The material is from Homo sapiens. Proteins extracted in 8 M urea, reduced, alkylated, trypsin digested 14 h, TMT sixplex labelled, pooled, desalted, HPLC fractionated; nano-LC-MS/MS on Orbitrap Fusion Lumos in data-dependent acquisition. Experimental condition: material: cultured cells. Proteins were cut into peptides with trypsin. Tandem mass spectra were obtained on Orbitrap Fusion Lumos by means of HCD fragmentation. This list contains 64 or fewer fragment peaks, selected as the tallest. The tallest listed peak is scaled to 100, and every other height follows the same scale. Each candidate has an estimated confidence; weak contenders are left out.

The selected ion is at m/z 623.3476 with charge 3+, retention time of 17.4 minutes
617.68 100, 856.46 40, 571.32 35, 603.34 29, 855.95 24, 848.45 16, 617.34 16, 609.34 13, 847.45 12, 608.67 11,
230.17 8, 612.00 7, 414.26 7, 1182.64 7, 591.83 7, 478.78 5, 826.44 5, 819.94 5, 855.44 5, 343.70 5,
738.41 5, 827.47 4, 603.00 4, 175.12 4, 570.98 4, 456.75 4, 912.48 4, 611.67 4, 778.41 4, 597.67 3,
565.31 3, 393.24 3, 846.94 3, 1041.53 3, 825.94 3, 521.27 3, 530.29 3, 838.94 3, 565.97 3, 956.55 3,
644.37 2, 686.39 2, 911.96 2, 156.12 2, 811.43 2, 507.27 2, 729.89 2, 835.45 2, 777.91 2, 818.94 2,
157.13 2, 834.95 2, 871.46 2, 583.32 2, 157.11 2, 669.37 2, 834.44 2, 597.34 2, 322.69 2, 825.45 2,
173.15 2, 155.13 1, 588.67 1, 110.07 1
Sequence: (+229.16)-YHRPEETHK(+229.16)GR (almost certain, 99%)
Modifications: a TMT 6/10/11-plex tag on the N-terminus and a TMT 6/10/11-plex tag on K9; Calculated mass: 1867.0219 Da; Explained intensity: 42%; Backbone bonds with an ion: 7 of 10; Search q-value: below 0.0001; Protein's organism: Homo sapiens; Observed mass: 1867.021 Da; Residues whose order the peaks leave open: P4-E5, T7-K9
Peak annotations:
617.68 100 precursor-NH3+++, 856.46 40 none, 571.32 35 none, 603.34 29 none, 855.95 24 none, 848.45 16 none, 617.34 16 precursor-H2O+++, 609.34 13 none, 847.45 12 none, 608.67 11 none,
230.17 8 tag ion, 612.00 7 none, 414.26 7 y5++, 1182.64 7 y8+, 591.83 7 y8++, 478.78 5 y6++, 826.44 5 none, 819.94 5 none, 855.44 5 none, 343.70 5 b3++,
738.41 5 y10++, 827.47 4 none, 603.00 4 none, 175.12 4 y1+, 570.98 4 none, 456.75 4 b5++, 912.48 4 b5+, 611.67 4 none, 778.41 4 none, 597.67 3 none,
565.31 3 none, 393.24 3 b1+, 846.94 3 none, 1041.53 3 b6+, 825.94 3 none, 521.27 3 b6++, 530.29 3 b2+, 838.94 3 none, 565.97 3 none, 956.55 3 y6+,
644.37 2 none, 686.39 2 b3+, 911.96 2 none, 156.12 2 none, 811.43 2 none, 507.27 2 none, 729.89 2 y10-NH3++, 835.45 2 none, 777.91 2 none, 818.94 2 b9++,
157.13 2 none, 834.95 2 none, 871.46 2 none, 583.32 2 y8-NH3++, 157.11 2 y1-H2O+, 669.37 2 b3-NH3+, 834.44 2 none, 597.34 2 none, 322.69 2 none, 825.45 2 none,
173.15 2 none, 155.13 1 none, 588.67 1 none, 110.07 1 Imm-H